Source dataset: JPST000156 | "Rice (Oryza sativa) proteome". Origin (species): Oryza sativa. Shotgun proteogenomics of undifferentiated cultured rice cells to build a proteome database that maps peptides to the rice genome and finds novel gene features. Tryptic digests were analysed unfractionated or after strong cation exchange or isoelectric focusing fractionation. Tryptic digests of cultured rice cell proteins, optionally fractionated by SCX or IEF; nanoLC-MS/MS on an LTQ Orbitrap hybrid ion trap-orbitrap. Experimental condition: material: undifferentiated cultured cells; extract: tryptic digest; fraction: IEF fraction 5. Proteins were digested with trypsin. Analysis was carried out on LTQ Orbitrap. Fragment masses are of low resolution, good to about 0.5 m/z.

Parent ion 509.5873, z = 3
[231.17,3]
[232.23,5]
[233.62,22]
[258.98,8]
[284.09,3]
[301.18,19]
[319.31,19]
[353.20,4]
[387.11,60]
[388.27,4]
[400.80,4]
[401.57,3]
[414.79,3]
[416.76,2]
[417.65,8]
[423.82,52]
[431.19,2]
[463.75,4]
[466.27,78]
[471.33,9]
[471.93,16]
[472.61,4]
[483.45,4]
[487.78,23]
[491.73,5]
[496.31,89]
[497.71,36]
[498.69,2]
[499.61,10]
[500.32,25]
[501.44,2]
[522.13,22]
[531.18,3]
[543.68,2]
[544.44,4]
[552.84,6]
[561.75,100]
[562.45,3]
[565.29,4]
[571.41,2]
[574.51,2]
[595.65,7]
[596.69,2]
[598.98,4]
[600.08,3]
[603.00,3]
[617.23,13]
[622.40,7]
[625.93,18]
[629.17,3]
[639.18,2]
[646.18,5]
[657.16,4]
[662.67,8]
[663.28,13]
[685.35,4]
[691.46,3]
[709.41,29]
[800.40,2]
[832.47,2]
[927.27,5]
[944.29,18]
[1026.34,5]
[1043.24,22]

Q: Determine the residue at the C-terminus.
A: R = arginine.

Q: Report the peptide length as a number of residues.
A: It contains 13 residues.

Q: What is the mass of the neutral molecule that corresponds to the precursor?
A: A neutral mass of 1525.740 Da follows from (m/z − 1.00728) × 3.

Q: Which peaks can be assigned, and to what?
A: 561.75 [y10^2], 496.31 [y9-H2O^2], 466.27 [y4], 387.11 [b3-H2O], 423.82 [y8^2], 709.41 [y7], 500.32 [b4-H2O], 233.62 [y4^2], 319.31 [y3], 301.18 [y3-H2O], 625.93 [y11^2], 663.28 [b5-H2O], 622.40 [y6], 232.23 [y2], 565.29 [y5], 501.44 [b4-H2O 13C]

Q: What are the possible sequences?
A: EFQLYHSGVFSGR
P(correct): 99%

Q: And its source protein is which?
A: Oryzain beta chain (Os04g0670200, P25777), residues 283 to 295 (shared; other genes: 1).

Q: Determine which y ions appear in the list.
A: y2, y3, y4, y5, y6, y7, y8, y10 and y11.